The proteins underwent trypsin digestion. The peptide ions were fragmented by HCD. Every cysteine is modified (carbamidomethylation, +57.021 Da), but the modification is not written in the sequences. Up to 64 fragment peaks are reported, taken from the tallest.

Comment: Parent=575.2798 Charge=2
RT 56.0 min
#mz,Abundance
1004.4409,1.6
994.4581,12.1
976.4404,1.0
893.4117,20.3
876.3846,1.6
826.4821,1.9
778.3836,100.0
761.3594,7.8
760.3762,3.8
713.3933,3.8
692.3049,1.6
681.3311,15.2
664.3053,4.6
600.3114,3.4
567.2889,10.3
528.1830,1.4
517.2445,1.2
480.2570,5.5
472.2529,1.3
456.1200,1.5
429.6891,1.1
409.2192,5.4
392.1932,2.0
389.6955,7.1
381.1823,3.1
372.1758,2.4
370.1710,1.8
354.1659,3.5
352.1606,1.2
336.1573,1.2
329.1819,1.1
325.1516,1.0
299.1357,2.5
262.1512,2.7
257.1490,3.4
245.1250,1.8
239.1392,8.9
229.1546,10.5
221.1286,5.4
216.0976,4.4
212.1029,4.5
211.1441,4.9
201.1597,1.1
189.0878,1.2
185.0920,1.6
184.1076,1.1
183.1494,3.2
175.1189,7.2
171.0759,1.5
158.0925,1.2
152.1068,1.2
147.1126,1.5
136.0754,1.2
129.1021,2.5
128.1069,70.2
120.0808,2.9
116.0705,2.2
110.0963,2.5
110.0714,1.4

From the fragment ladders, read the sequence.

The 2+ precursor at m/z 575.2798 corresponds to a neutral mass of 1148.545 Da.

Reading the y ions from the C-terminus, with water plus a proton (19.018) as the start:
y1 175.1189: +156.1011 = R
y2 262.1512: +87.0323 = S
y3 409.2192: +147.0680 = F
y4 480.2570: +71.0378 = A
y5 567.2889: +87.0319 = S
y6 681.3311: +114.0422 = N
y7 778.3836: +97.0525 = P
y8 893.4117: +115.0281 = D
y9 994.4581: +101.0464 = T
Remaining mass between the last y ion and MH+: 155.09 = L/I with the terminal +42.01

Reading from the N-terminal end, the b series starts at a proton (1.007):
b2 257.1490: +256.1417 = perhaps K + Q (order unknown)
b3 372.1758: +115.0268 = D

Peptide match [Acetyl]-LTDPNSAFSR; calc. mass 1148.546 Da. Note that the steps do not separate L from I.

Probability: 99%
Fragment annotation: 175.12 -> y1; 262.15 -> y2; 409.22 -> y3; 480.26 -> y4; 567.29 -> y5; 681.33 -> y6; 778.38 -> y7; 389.70 -> y7(2+); 893.41 -> y8; 994.46 -> y9; 257.15 -> b2; 372.18 -> b3; 158.09 -> y1-17; 245.13 -> y2-17; 392.19 -> y3-17; 664.31 -> y6-17; 760.38 -> y7-18; 761.36 -> y7-17; 381.18 -> y7-17(2+); 876.38 -> y8-17; 976.44 -> y9-18; 239.14 -> b2-18; 354.17 -> b3-18; 128.11 -> a1; 229.15 -> a2; 184.11 -> internal-PN-28; 212.10 -> internal-PN; 299.14 -> internal-PNS; 370.17 -> internal-PNSA; 120.08 -> F immonium